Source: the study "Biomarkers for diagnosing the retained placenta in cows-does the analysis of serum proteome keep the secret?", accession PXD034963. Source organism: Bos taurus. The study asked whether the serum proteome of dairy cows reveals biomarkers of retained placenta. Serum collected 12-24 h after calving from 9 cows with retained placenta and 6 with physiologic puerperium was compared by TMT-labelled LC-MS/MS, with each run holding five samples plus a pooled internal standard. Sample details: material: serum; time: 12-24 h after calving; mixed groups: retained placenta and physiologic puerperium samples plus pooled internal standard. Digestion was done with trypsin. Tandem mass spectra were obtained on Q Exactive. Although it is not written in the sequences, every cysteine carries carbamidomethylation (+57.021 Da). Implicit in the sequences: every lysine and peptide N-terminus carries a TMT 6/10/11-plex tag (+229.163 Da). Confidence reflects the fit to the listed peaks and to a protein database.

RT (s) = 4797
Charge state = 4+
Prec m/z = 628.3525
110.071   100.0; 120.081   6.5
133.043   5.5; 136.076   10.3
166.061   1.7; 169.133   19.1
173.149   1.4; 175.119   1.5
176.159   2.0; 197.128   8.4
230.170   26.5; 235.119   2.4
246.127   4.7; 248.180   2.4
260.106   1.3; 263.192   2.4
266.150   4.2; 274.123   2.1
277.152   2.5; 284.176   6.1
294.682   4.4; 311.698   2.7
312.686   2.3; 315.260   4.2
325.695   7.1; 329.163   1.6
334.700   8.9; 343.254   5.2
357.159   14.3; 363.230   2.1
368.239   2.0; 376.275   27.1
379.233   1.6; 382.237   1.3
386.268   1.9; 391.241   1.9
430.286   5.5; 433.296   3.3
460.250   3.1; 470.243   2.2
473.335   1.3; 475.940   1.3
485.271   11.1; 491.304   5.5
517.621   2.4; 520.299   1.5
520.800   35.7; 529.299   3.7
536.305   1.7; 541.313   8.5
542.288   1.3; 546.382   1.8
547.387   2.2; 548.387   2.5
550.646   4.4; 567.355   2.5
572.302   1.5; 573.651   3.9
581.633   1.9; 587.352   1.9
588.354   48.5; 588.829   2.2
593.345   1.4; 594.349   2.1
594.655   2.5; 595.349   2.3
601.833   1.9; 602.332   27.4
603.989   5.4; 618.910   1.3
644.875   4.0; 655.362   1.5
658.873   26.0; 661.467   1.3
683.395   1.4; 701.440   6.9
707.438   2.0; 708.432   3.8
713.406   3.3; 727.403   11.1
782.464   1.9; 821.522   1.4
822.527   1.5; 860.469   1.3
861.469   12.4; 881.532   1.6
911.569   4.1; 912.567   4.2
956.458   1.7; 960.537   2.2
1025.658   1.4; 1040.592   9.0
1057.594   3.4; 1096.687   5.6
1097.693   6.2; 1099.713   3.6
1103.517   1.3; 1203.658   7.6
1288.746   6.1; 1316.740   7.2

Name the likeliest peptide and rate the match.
{"RPIELSDYIHPVCLPDK": "almost certain, 99%"}

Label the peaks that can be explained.
110.07 immonium H, 133.04 immonium C(cam), 136.08 immonium Y, 169.13 internal-PV-CO, 197.13 internal-PV, 230.17 whole tag, 235.12 internal-HP, 246.13 internal-CL-CO, 260.11 internal-VC, 274.12 internal-CL, 277.15 internal-YI, 294.68 y3++, 357.16 internal-PVC, 363.23 b4++, 376.28 y1, 386.27 b1, 470.24 internal-PVCL, 485.27 b10+++, 491.30 y2, 517.62 b11+++, 520.80 b7++, 529.30 y7++, 550.65 b12+++, 588.35 y3, 588.83 y8-H2O++, 602.33 b8++, 603.99 b13+++, 658.87 b9++, 701.44 y4, 707.44 b4-H2O, 727.40 b10++, 861.47 y5, 960.54 y6, 1040.59 b7, 1057.59 y7, 1203.66 b8, 1288.75 a9, 1316.74 b9

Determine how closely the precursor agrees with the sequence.
Theoretical m/z 628.3515; mass error +1.6 ppm.

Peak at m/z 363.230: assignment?
You are looking at b4++ at m/z 363.230, which corresponds to the first 4 residues (RPIE), charge 2+.